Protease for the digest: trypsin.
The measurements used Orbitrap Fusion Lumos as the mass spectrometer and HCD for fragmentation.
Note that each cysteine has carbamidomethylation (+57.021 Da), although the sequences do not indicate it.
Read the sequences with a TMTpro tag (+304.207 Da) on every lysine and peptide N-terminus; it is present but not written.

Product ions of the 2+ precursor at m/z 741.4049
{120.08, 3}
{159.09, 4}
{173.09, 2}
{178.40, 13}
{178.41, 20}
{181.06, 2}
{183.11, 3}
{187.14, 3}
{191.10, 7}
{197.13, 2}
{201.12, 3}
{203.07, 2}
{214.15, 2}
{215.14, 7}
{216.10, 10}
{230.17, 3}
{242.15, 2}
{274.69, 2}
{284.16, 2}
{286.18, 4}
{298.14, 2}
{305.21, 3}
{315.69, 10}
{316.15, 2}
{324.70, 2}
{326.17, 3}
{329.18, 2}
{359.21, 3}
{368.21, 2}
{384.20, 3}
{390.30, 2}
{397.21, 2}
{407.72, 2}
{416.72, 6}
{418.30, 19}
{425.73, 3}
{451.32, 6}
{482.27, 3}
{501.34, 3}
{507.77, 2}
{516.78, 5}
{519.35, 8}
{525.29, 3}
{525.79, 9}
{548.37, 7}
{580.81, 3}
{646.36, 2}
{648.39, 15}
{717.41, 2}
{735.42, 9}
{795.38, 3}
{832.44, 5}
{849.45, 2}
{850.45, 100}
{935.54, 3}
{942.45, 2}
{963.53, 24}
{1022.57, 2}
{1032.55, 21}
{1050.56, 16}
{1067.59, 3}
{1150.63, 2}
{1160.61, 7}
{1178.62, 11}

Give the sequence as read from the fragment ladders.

Taking the precursor at m/z 741.4049 with its charge of 2+, we get a neutral mass of 1480.795 Da.

The b-ion series, read from the N-terminus, with a start of 1.007 (one proton):
b1 418.30: +417.29 = L/I with the terminal +304.21
b2 519.35: +101.05 = T
b3 648.39: +129.04 = E
b4 735.42: +87.03 = S
b5 850.45: +115.03 = D
b6 963.53: +113.08 = L/I
b7 1050.56: +87.03 = S
b8 1178.62: +128.06 = Q
(MH+ - H2O) less the final b ion: 285.17 = residues left unassigned

Result: LTESDLSQ<285.17>, incomplete where a mass is shown. L stands for leucine or isoleucine, which have the same mass.

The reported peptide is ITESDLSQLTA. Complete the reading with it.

The gap of 285.17 is LTA, calculated 285.169.
Whole peptide: calculated 1480.795 Da, measured 1480.795.

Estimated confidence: near certain
Ion assignments: 850.45 (b(5)), 963.53 (b(6)), 1032.55 (b(7)-H2O), 418.30 (b(1)), 1050.56 (b(7)), 648.39 (b(3)), 1178.62 (b(8)), 216.10 (internal SQ), 735.42 (b(4)), 519.35 (b(2)), 1160.61 (b(8)-H2O), 191.10 (y(2)), 215.14 (internal LT), 832.44 (b(5)-H2O), 286.18 (y(3)-H2O), 935.54 (a(6)), 305.21 (tag ion), 187.14 (internal LT-CO), 201.12 (internal LS), 501.34 (b(2)-H2O), 183.11 (internal LS-H2O), 203.07 (internal SD), 717.41 (b(4)-H2O), 298.14 (internal SDL-H2O), 329.18 (internal LSQ), 242.15 (internal QL), 1022.57 (a(7)), 1150.63 (a(8)), 197.13 (internal LT-H2O), 390.30 (a(1)), 214.15 (internal QL-CO), 173.09 (y(2)-H2O), 316.15 (internal SDL)